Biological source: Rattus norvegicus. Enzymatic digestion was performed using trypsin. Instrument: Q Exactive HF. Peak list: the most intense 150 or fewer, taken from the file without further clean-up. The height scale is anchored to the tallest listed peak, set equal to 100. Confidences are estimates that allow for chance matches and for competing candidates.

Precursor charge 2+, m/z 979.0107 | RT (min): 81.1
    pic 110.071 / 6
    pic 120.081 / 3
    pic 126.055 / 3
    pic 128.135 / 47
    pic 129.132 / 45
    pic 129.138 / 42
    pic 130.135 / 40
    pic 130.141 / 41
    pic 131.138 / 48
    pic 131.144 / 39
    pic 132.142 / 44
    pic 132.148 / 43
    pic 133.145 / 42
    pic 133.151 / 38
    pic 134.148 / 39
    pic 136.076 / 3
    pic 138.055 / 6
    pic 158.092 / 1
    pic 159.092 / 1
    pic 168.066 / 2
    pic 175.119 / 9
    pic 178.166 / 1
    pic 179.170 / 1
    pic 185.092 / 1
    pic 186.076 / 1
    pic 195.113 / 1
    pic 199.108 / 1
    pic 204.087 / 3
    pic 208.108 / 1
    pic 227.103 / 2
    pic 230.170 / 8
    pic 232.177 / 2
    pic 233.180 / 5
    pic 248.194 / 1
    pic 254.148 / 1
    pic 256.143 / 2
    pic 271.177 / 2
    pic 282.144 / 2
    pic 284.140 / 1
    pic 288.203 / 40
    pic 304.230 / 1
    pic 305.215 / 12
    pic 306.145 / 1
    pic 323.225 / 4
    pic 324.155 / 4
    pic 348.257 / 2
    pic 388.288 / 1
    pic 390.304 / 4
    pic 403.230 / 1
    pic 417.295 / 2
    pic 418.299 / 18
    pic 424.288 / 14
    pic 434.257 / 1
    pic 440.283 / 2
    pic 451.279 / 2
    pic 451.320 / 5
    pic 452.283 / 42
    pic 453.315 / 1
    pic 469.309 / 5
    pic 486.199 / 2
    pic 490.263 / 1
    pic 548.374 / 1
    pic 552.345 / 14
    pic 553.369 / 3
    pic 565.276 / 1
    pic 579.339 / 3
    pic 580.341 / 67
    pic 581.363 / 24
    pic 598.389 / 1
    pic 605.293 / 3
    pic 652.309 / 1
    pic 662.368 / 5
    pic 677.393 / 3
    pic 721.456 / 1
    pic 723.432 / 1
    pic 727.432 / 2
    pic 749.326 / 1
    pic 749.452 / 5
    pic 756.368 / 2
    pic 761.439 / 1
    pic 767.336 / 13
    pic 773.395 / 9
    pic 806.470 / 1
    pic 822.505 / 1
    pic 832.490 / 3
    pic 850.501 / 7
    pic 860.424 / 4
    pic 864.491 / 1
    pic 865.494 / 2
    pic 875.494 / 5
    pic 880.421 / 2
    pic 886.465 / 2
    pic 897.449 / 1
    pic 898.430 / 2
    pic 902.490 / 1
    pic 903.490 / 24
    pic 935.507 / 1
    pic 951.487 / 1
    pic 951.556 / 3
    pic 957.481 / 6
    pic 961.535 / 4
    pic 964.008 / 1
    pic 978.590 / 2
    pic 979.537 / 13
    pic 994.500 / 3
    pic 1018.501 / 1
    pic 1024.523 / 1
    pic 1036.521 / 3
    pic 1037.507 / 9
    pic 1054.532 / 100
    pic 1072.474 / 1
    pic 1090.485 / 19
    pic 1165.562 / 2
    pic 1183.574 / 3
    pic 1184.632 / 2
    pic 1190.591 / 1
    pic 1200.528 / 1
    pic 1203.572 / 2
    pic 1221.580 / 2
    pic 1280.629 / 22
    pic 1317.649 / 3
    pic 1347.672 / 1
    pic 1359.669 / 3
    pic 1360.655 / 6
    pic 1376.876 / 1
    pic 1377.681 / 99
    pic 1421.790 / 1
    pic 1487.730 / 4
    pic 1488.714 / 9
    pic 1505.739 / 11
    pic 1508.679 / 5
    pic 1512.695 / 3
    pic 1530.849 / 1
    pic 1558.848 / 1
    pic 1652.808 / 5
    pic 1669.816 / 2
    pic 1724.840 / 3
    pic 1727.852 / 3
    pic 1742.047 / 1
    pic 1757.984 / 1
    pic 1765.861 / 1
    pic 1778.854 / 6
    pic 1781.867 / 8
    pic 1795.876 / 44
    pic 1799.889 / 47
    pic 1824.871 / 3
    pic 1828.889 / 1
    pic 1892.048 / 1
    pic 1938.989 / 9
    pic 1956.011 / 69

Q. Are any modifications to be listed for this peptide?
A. Yes, the peptide is modified: a TMTpro tag on the N-terminus.

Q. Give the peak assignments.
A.
| m/z | ion |
|---|---|
| 175.12 | y1 |
| 288.20 | y2 |
| 403.23 | y3 |
| 490.26 | y4 |
| 773.40 | y6 |
| 860.42 | y7 |
| 957.48 | y8 |
| 1054.53 | y9 |
| 1183.57 | y10 |
| 1280.63 | y11 |
| 1377.68 | y12 |
| 1505.74 | y13 |
| 452.28 | b1 |
| 580.34 | b2 |
| 677.39 | b3 |
| 903.49 | b5 |
| 1184.63 | b8 |
| 1669.82 | b12 |
| 158.09 | y1-NH3 |
| 271.18 | y2-NH3 |
| 756.37 | y6-NH3 |
| 1036.52 | y9-H2O |
| 1037.51 | y9-NH3 |
| 1165.56 | y10-H2O |
| 1359.67 | y12-H2O |
| 1360.66 | y12-NH3 |
| 1487.73 | y13-H2O |
| 1488.71 | y13-NH3 |
| 886.47 | b5-NH3 |
| 1765.86 | b13-NH3 |
| 424.29 | a1 |
| 552.35 | a2 |
| 875.49 | a5 |
| 185.09 | int(PS) |
| 195.11 | int(PP) |
| 199.11 | int(PE-CO) |
| 227.10 | int(PE) |
| 256.14 | int(PW-CO) |
| 282.14 | int(PPS) |
| 284.14 | int(PW) |
| 306.15 | int(PPE-H2O) |
| 324.16 | int(PPE) |
| 486.20 | int(PWSD) |
| 565.28 | int(PPSPW) |
| 605.29 | int(PPEPPS) |
| 652.31 | int(PPSPWS) |
| 120.08 | immonium F |
| 159.09 | immonium W |
| 305.22 | whole tag |
| 128.14 | reporter |
| 129.13 | reporter |
| 129.14 | reporter |
| 130.14 | reporter |
| 130.14 | reporter |
| 131.14 | reporter |
| 131.14 | reporter |
| 132.14 | reporter |
| 132.15 | reporter |
| 133.15 | reporter |
| 133.15 | reporter |
| 134.15 | reporter |

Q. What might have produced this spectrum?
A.
1. [+304.2071]-FQPPEPPSPWSDIR (very strong)

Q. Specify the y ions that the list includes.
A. y1, y2, y3, y4, y6, y7, y8, y9, y10, y11, y12 and y13.

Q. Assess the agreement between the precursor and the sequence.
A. The calculated m/z comes out at 979.0106, for an error of +0.1 ppm.